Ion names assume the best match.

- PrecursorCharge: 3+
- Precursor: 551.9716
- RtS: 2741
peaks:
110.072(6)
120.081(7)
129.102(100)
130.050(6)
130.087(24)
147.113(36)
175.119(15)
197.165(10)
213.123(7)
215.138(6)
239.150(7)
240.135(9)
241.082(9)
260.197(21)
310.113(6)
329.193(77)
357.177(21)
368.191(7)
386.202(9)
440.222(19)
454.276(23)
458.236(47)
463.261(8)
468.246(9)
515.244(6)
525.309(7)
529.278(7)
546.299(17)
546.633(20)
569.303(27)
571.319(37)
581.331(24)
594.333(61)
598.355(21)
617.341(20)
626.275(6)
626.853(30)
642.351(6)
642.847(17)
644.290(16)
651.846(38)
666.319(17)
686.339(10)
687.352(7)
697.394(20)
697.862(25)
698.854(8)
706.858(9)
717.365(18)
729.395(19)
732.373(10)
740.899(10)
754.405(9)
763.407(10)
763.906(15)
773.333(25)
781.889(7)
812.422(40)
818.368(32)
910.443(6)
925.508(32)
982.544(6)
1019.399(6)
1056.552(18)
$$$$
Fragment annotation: 147.113 is y(1) +K, 260.197 is y(2) +I, 454.276 is y(4) +GH, 569.303 is y(5) +D, 697.394 is y(6) +K, 812.422 is y(7) +D, 925.508 is y(8) +L, 463.261 is y(8)++, 1056.552 is y(9) +M, 642.351 is y(11)++ +NL, 706.858 is y(12)++ +E, 763.407 is y(13)++ +L, 598.355 is b(5), 729.395 is b(6) +M, 697.862 is b(12)++, 754.405 is b(13)++ +I, 129.102 is y(1)-H2O, 130.087 is y(1)-NH3, 468.246 is b(4)-NH3, 581.331 is b(5)-NH3, 546.299 is precursor-NH3+++, 310.113 is internal-DGH, 357.177 is internal-LEN, 110.072 is immonium H, 546.633 is precursor-NH3+++ isotope, 763.906 is y(13)++ isotope
Candidates, best first:
#1 KLENLMLDKDGHIK (99%)
PTMs: none | Elemental formula: C72H124N20O22S | Theoretical neutral mass: 1652.8920 Da | Mass error: +0.6 ppm | Bond coverage: 11 of 13 | Order not fixed by the main ion series: N4-L5, G11-H12

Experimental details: The sample was obtained from Homo sapiens. Peptides were fragmented with HCD.